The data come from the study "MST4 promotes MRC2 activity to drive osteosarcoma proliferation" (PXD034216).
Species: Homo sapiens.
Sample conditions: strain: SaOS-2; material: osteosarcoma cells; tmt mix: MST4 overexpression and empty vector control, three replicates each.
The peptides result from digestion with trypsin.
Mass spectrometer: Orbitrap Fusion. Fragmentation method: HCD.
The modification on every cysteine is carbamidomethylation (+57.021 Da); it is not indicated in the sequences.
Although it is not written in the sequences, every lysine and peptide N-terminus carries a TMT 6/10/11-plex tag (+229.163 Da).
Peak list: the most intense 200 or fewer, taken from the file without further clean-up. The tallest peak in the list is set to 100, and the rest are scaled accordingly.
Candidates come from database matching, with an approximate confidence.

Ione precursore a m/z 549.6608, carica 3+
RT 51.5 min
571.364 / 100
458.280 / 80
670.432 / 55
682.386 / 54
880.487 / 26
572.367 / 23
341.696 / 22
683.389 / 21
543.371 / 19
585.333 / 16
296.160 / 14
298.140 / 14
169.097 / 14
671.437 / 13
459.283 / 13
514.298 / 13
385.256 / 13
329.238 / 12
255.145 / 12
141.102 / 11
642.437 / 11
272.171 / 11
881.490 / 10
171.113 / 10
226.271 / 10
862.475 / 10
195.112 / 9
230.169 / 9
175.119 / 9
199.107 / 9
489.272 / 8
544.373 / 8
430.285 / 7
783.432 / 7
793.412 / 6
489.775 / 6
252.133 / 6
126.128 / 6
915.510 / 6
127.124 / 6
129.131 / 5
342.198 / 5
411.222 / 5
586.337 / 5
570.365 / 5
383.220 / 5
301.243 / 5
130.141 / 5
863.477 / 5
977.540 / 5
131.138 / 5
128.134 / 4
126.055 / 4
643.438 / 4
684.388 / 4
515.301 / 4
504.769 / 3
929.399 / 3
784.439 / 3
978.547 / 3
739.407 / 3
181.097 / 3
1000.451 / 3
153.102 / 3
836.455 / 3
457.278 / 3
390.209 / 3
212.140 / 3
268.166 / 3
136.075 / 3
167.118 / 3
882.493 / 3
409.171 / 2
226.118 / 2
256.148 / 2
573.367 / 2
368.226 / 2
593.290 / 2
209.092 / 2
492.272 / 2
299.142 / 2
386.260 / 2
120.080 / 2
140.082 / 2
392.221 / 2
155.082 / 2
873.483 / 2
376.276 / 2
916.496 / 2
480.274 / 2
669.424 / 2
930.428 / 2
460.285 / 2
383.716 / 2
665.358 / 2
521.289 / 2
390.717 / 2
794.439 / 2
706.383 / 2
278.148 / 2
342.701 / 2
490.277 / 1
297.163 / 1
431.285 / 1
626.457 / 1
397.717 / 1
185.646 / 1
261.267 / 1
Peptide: VELVPPTPAEIPR (confidence 99%)
Mods: only the fixed ones
Theoretical neutral mass: 1645.9606 Da
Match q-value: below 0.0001
Order not shown by the fragments: none
Fragment ions: 175.12 y(1), 272.17 y(2), 385.26 y(3), 514.30 y(4), 585.33 y(5), 682.39 y(6), 341.70 y(6)(2+), 783.43 y(7), 392.22 y(7)(2+), 880.49 y(8), 977.54 y(9), 489.27 y(9)(2+), 329.24 b(1), 458.28 b(2), 571.36 b(3), 670.43 b(4), 255.15 y(2)-NH3, 368.23 y(3)-NH3, 665.36 y(6)-NH3, 862.48 y(8)-H2O, 301.24 a(1), 430.29 a(2), 543.37 a(3), 642.44 a(4), 141.10 int. PA-CO, 167.12 int. PP-CO, 169.10 int. PA, 171.11 int. PT-CO, 181.10 int. PT-H2O, 195.11 int. PP, 199.11 int. PT, 278.15 int. PPT-H2O, 296.16 int. PPT, 298.14 int. PAE, 411.22 int. PAEI, 593.29 int. PPTPAE, 230.17 cleaved tag, 126.13 reporter ion, 127.12 reporter ion, 128.13 reporter ion, 129.13 reporter ion, 130.14 reporter ion, 131.14 reporter ion, 256.15 y(2)-NH3 M+1, 297.16 int. PPT M+1, 299.14 int. PAE M+1, 342.20 y(6)(2+) M+1, 342.70 y(6)(2+) M+2, 386.26 y(3) M+1, 431.29 a(2) M+1, 459.28 b(2) M+1, 460.29 b(2) M+2, 489.78 y(9)(2+) M+1, 490.28 y(9)(2+) M+2, 515.30 y(4) M+1, 544.37 a(3) M+1, 572.37 b(3) M+1, 573.37 b(3) M+2, 586.34 y(5) M+1, 643.44 a(4) M+1, 671.44 b(4) M+1, 683.39 y(6) M+1, 684.39 y(6) M+2, 784.44 y(7) M+1, 863.48 y(8)-H2O M+1, 881.49 y(8) M+1, 882.49 y(8) M+2, 978.55 y(9) M+1